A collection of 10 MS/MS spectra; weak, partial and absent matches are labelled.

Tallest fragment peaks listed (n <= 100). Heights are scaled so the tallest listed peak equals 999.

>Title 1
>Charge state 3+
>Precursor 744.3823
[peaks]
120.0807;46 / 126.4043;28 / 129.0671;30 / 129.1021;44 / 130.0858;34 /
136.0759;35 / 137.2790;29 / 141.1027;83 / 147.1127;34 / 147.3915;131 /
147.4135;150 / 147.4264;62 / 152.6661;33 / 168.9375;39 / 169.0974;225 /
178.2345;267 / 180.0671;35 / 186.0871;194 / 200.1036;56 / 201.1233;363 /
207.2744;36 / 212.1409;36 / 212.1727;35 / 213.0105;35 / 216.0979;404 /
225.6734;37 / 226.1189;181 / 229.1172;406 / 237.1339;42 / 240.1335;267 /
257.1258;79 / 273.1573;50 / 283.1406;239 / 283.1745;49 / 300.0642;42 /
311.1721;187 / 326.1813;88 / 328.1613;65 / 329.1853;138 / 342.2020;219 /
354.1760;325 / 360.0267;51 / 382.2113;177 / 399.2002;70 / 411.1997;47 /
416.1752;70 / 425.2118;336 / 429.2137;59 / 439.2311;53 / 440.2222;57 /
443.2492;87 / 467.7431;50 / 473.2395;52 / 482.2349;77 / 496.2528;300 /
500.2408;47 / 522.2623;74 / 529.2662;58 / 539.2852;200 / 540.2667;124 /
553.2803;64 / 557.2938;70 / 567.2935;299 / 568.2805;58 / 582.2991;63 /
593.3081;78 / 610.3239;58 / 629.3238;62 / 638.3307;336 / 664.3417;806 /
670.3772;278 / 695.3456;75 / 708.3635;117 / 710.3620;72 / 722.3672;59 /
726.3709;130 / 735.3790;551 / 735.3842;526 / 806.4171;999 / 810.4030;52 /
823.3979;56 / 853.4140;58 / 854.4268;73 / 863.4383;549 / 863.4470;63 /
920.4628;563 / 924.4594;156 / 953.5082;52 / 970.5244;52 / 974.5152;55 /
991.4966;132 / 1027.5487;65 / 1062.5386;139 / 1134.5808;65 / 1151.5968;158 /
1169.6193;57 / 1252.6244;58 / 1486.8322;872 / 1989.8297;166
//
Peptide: no reliable match

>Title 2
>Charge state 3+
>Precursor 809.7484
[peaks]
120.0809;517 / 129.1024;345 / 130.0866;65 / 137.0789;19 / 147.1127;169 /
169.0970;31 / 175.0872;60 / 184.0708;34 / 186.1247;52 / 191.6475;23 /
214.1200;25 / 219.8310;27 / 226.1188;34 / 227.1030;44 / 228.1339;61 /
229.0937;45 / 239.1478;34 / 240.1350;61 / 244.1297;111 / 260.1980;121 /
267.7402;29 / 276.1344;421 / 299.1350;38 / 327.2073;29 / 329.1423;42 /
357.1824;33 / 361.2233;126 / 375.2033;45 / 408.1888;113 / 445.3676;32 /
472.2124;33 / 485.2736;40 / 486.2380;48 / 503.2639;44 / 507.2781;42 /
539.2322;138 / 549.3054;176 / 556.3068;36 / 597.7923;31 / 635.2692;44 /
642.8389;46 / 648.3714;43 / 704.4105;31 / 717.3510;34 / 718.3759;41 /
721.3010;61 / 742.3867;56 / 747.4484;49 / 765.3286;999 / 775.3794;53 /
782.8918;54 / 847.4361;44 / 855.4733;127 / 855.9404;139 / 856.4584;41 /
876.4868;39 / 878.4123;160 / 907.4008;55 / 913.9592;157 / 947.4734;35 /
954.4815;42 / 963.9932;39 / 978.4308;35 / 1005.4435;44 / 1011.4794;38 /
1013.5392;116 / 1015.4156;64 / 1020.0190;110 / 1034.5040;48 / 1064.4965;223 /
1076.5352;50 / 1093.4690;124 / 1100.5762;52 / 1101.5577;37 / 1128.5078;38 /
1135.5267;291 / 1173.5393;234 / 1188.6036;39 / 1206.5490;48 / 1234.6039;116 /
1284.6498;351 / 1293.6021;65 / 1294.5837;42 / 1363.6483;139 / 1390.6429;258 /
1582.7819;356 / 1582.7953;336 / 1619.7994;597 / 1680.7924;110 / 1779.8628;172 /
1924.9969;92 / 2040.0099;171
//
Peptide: AGFINVDKPSNPSSHEVVSW[+15.9949]IK (75%)
Matched peaks:
120.0809: imm. F
276.1344: b3+
1582.7819: y14+
1284.6498: y11+
129.1024: y1-H2O+
549.3054: y4+
1779.8628: b17+
147.1127: y1+
855.9404: y15++
260.1980: y2+
1013.5392: y8+
1680.7924: b16+
1020.0190: y18++
1924.9969: y17+
130.0866: y1-NH3+
782.8918: y14-H2O++
1100.5762: y9+
1076.5352: y19++
747.4484: y6+
486.2380: b5-NH3+
642.8389: y11++
375.2033: FIN internal
503.2639: b5+
847.4361: y15-NH3++
648.3714: y5+
507.2781: y8++
954.4815: y17-NH3++
876.4868: y7+
299.1350: PSN internal
717.3510: b7+

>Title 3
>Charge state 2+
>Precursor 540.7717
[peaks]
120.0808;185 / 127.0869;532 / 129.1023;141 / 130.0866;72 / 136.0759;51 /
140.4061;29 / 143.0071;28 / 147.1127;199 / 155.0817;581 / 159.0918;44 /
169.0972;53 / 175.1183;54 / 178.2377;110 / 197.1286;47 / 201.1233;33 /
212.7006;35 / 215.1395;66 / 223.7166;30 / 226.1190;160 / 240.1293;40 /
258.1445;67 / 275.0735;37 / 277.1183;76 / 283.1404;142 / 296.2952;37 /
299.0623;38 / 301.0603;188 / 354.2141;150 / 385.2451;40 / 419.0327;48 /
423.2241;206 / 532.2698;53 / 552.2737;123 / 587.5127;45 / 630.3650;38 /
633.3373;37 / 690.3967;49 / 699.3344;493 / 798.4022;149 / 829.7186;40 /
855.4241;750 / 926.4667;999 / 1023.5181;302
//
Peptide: GPAGVFEFEK (99%)
Precursor error: +0.1 ppm | Cleavage: one end was not made by the enzyme | Residues the ladder does not order: F8-E9
Matched peaks:
926.4667: y8+
855.4241: y7+
155.0817: b2+
127.0869: a2+
699.3344: y5+
1023.5181: y9+
423.2241: y3+
147.1127: y1+
120.0808: imm. F
226.1190: b3+
798.4022: y6+
283.1404: b4+
129.1023: y1-H2O+
552.2737: y4+
277.1183: FE internal
130.0866: y1-NH3+
258.1445: y2-H2O+
169.0972: PA internal

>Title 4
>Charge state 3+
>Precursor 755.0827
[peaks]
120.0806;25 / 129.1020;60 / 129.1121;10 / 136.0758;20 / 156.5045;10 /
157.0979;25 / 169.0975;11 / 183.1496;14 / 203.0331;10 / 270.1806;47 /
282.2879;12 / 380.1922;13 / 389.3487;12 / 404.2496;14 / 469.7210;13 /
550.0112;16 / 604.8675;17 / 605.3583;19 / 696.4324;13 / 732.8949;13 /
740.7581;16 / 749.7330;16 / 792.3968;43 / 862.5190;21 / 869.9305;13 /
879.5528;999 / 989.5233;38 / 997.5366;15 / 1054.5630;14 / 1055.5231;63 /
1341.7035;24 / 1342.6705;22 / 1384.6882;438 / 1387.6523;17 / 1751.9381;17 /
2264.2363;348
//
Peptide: [+43.0058]-IIMATNRPDTLDPALLRPGR (40%)
Matched peaks:
879.5528: y8+
1384.6882: b12+
1055.5231: b9+
129.1020: a1+
270.1806: b2+
157.0979: b1+
862.5190: y8-NH3+
604.8675: y11++
997.5366: y18++
169.0975: PA internal
129.1121: imm. R

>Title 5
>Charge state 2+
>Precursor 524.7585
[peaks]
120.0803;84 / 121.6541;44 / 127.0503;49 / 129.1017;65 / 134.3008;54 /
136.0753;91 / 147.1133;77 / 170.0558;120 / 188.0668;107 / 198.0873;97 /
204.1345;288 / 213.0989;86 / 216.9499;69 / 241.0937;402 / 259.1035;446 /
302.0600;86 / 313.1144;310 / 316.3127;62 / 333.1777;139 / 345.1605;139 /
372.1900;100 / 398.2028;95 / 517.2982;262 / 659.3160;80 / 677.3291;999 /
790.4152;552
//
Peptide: [+43.0058]-GSALC[+57.0215]ALEGK (90%)
Precursor error: +0.5 ppm | Residues the ladder does not order: G1-S2, A6-L7
Matched peaks:
677.3291: y6+
790.4152: y7+
259.1035: b3+
241.0937: b3-H2O+
204.1345: y2+
517.2982: y5+
333.1777: y3+
345.1605: ALC[+57.0215] internal
170.0558: b2-H2O+
188.0668: b2+
372.1900: b4+
659.3160: y6-H2O+
147.1133: y1+
129.1017: y1-H2O+

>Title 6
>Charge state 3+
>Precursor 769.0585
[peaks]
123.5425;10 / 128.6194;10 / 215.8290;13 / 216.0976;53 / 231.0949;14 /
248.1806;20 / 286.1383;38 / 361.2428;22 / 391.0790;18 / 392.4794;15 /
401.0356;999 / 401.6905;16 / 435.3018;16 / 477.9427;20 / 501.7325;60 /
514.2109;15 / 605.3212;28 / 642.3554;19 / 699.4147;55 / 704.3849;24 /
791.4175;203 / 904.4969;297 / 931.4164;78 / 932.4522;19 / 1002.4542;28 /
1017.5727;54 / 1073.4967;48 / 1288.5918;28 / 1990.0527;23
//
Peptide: IN[+0.9840]AVTAAC[+57.0215]EAASQILSVDETIK (80%)
Matched peaks:
904.4969: y8+
791.4175: y7+
931.4164: b9+
1017.5727: y9+
1073.4967: b11+
286.1383: N[+0.9840]AV internal
1002.4542: b10+
605.3212: y5+
1288.5918: b13+
704.3849: y6+
361.2428: y3+
642.3554: b7+

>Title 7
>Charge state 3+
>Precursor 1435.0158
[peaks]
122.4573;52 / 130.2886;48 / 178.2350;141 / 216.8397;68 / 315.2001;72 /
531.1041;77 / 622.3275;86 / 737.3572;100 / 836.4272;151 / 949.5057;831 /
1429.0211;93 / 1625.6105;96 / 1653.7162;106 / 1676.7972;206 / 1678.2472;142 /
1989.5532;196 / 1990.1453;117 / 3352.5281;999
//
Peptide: HSNALVDVLPPEADSSISMLQADEKPDVQYSDIGGMDTQK with an M+2 precursor (60%)
Matched peaks:
3352.5281: y31+
949.5057: b9+
836.4272: b8+
1653.7162: y15+
737.3572: b7+
622.3275: b6+

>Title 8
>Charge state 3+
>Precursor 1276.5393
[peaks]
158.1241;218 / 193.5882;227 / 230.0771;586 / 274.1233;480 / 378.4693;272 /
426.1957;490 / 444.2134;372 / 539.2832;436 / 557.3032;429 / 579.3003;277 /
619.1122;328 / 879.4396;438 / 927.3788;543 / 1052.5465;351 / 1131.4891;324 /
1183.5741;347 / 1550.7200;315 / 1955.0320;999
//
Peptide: DNLTLWTSDM[+15.9949]QGDGESGETEQKEQPQDVEDQDVS with an M+1 precursor (45%) or DNLTLW[+15.9949]TSDMQGDGESGETEQKEQPQDVEDQDVS with an M+1 precursor (10%)
Matched peaks (best match):
230.0771: b2+
426.1957: b4-H2O+
539.2832: b5-H2O+
557.3032: b5+
444.2134: b4+
1131.4891: y10+

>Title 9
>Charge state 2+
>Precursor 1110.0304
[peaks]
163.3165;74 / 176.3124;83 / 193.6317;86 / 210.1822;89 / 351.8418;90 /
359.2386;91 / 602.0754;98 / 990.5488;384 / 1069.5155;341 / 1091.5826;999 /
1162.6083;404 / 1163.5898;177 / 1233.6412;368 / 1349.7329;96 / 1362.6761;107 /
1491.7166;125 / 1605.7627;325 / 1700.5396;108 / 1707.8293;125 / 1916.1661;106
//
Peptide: NVANNTNEEAGDGTTTATVLAR (90%)
Precursor error: +0.0 ppm | Cleavage: one end was not made by the enzyme | Residues the ladder does not order: N1-T6, G11-D12, G13-V19, L20-R22
Matched peaks:
1162.6083: y12+
990.5488: y10+
1233.6412: y13+
1605.7627: y16+
1491.7166: y15+
1362.6761: y14+
359.2386: y3+

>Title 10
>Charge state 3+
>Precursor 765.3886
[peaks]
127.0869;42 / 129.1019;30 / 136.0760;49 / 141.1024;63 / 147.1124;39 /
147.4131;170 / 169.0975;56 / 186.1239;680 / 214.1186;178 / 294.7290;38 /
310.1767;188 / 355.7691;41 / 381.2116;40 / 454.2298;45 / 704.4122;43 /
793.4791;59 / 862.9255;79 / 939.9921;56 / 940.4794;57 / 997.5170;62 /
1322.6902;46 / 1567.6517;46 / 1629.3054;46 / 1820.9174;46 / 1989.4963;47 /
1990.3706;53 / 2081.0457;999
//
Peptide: NVSDNELTVEERN[+0.9840]LLSVAYK (85%)
Precursor error: +0.1 ppm | Residues the ladder does not order: N1-V2, N5-V9, E10-N13, L14-V17
Matched peaks:
2081.0457: y18+
186.1239: a2+
310.1767: y2+
214.1186: b2+
997.5170: y17++
793.4791: y7+
939.9921: y16++
136.0760: imm. Y
1322.6902: y11+
381.2116: y3+
147.1124: y1+
129.1019: y1-H2O+

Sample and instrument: Species listed for the study: Spodoptera frugiperda and Trichoplusia ni. Protein cleavage by trypsin. Where isotope peaks gave a fragment's charge, it was converted to its singly charged m/z.